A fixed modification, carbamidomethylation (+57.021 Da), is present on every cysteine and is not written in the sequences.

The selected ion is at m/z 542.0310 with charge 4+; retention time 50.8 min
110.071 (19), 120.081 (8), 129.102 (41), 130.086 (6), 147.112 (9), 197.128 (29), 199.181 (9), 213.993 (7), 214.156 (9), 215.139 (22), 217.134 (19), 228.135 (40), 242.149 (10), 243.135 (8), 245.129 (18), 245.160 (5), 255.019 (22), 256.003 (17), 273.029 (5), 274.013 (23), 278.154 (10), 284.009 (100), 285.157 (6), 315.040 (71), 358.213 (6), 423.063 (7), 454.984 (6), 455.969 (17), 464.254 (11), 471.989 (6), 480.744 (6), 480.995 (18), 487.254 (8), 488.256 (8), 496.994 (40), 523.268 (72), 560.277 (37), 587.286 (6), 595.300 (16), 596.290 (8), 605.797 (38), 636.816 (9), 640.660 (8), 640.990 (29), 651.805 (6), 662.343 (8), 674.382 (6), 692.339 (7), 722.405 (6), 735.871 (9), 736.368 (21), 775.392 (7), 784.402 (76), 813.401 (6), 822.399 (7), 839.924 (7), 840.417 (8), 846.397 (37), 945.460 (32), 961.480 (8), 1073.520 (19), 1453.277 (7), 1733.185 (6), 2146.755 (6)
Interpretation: AGVQLEPFLHQVGGHMSVMK
Confidence: 0.99
PTMs: none; Elemental formula: C96H153N27O26S2; Monoisotopic mass: 2164.0922 Da; Precursor mass error: +1.3 ppm; Share of listed intensity explained: 43%; Species: Homo sapiens; Precursor neutral mass: 2164.095 Da; Residues whose order the peaks leave open: A1-V3, Q4-E6, G13-H15, S17-V18
Peaks accounted for: immonium H = 110.07, immonium F = 120.08, y1-H2O = 129.10, y1-NH3 = 130.09, y1 = 147.11, b3 = 228.14, y2 = 278.15, int. GVQ = 285.16, int. PFL = 358.21, y4 = 464.25, int. LEPF = 487.25, y14^3+ = 523.27, y5 = 595.30, y11^2+ = 605.80, y12^2+ = 662.34, y13^2+ = 735.87, y14-H2O^2+ = 775.39, y14^2+ = 784.40, y15-H2O^2+ = 839.92, y15-NH3^2+ = 840.42, y8 = 846.40, y9 = 945.46, y10 = 1073.52

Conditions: This sample is of Homo sapiens origin. Protease: trypsin. MS/MS fragmentation: HCD.